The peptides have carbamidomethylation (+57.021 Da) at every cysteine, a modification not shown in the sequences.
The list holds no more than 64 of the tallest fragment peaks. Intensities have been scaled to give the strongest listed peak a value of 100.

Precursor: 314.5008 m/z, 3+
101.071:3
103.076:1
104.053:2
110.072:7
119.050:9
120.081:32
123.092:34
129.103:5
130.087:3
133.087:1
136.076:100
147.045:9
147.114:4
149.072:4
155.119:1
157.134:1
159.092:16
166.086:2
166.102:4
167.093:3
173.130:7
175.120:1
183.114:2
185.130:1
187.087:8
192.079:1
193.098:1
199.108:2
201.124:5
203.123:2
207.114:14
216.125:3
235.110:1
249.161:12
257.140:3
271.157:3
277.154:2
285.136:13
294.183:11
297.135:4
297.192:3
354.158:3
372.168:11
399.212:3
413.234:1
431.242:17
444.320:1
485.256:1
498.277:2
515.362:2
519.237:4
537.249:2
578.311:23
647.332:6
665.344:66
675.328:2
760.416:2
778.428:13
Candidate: YLSFHFK
How sure: 99%
Chemical formula: C48H64N10O10
Calculated monoisotopic mass: 940.4807 Da
Mass error: -0.1 ppm
Share of listed intensity explained: 74%
Organism: Homo sapiens
Precursor neutral mass: 940.481 Da
Explained peaks:
101.071:3 (n/a)
103.076:1 (n/a)
104.053:2 (n/a)
110.072:7 (imm(H))
119.050:9 (n/a)
120.081:32 (imm(F))
123.092:34 (n/a)
129.103:5 (y1-H2O)
130.087:3 (y1-NH3)
133.087:1 (n/a)
136.076:100 (imm(Y))
147.045:9 (n/a)
147.114:4 (y1)
149.072:4 (n/a)
155.119:1 (n/a)
157.134:1 (n/a)
159.092:16 (n/a)
166.086:2 (n/a)
166.102:4 (n/a)
167.093:3 (n/a)
173.130:7 (internal-LS-CO)
175.120:1 (n/a)
183.114:2 (internal-LS-H2O)
185.130:1 (n/a)
187.087:8 (n/a)
192.079:1 (n/a)
193.098:1 (n/a)
199.108:2 (n/a)
201.124:5 (internal-LS)
203.123:2 (n/a)
207.114:14 (internal-SF-CO)
216.125:3 (y3²⁺)
235.110:1 (internal-SF)
249.161:12 (a2)
257.140:3 (internal-FH-CO)
271.157:3 (n/a)
277.154:2 (b2)
285.136:13 (internal-FH)
294.183:11 (y2)
297.135:4 (n/a)
297.192:3 (n/a)
354.158:3 (internal-SFH-H2O)
372.168:11 (internal-SFH)
399.212:3 (n/a)
413.234:1 (y3-H2O)
431.242:17 (y3)
444.320:1 (n/a)
485.256:1 (internal-LSFH)
498.277:2 (n/a)
515.362:2 (n/a)
519.237:4 (internal-SFHF)
537.249:2 (n/a)
578.311:23 (y4)
647.332:6 (y5-H2O)
665.344:66 (y5)
675.328:2 (n/a)
760.416:2 (y6-H2O)
778.428:13 (y6)

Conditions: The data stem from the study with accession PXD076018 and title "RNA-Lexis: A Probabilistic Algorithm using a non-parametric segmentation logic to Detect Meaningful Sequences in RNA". The biological material was derived from Homo sapiens. Proteins were cut into peptides with trypsin. The spectra were recorded on Orbitrap Exploris 480. Note that fragments of known charge are reported as if singly charged.